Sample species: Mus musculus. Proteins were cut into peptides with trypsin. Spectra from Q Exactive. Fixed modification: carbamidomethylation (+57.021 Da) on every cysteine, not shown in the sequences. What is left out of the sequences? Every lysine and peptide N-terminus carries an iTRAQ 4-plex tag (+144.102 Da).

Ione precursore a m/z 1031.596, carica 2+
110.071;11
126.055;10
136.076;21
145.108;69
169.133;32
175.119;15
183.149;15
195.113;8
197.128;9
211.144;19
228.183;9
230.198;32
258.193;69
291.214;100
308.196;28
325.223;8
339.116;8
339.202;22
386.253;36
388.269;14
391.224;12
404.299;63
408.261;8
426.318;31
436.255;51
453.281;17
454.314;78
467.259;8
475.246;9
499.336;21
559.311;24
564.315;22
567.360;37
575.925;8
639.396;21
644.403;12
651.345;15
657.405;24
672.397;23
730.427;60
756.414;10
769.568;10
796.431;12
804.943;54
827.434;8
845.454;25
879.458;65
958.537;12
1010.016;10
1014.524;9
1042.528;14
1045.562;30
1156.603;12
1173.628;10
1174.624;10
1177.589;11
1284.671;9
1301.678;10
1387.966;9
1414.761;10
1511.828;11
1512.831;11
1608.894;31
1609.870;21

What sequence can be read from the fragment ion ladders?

Charge 2+ and m/z 1031.596 put the neutral mass of the precursor at 2061.177 Da.

The y ions, taken from the C-terminus, build up from water plus a proton (19.018):
y1 291.214: +272.196 = K(+144.10)
y2 404.299: +113.085 = L/I
y3 567.360: +163.061 = Y
y4 730.427: +163.067 = Y
y5 845.454: +115.027 = D
y6 958.537: +113.083 = L/I
y7 1045.562: +87.025 = S
y8 1173.628: +128.066 = Q
y9 1301.678: +128.050 = Q
y10 1414.761: +113.083 = L/I
y11 1511.828: +97.067 = P
y12 1608.894: +97.066 = P
Delta (MH+ - last y): 453.29 = a stretch of undetermined residues

The b-ion series, read from the N-terminus, with a start of 1.007 (one proton):
b1 258.193: +257.186 = L/I with the terminal +144.10
b3 454.314: +196.121 = possibly P + V (order not shown)

These singly charged ions give only part of the sequence: L<gap 196.121>PPLQQSLDYYLK. Any L could be I.

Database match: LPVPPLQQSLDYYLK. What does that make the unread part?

- PV: calculated 196.121, observed 196.121
The peptide's calculated mass is 2061.175 Da.

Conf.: 0.99
Fragment annotation:
m/z 136.076: imm(Y)
m/z 145.108: intact tag
m/z 169.133: internal PV-28
m/z 183.149: internal PL-28
m/z 195.113: internal PP
m/z 197.128: internal PV
m/z 211.144: internal PL
m/z 230.198: a1
m/z 258.193: b1
m/z 291.214: y1
m/z 308.196: internal PPL
m/z 339.202: internal PLQ
m/z 404.299: y2
m/z 426.318: a3
m/z 436.255: internal PPLQ
m/z 454.314: b3
m/z 467.259: internal PLQQ
m/z 564.315: internal PPLQQ
m/z 567.360: y3
m/z 651.345: y9(2+)
m/z 730.427: y4
m/z 756.414: y11(2+)
m/z 796.431: y12-17(2+)
m/z 804.943: y12(2+)
m/z 827.434: y5-18
m/z 845.454: y5
m/z 958.537: y6
m/z 1045.562: y7
m/z 1156.603: y8-17
m/z 1173.628: y8
m/z 1174.624: y8 13C
m/z 1284.671: y9-17
m/z 1301.678: y9
m/z 1414.761: y10
m/z 1511.828: y11
m/z 1512.831: y11 13C
m/z 1608.894: y12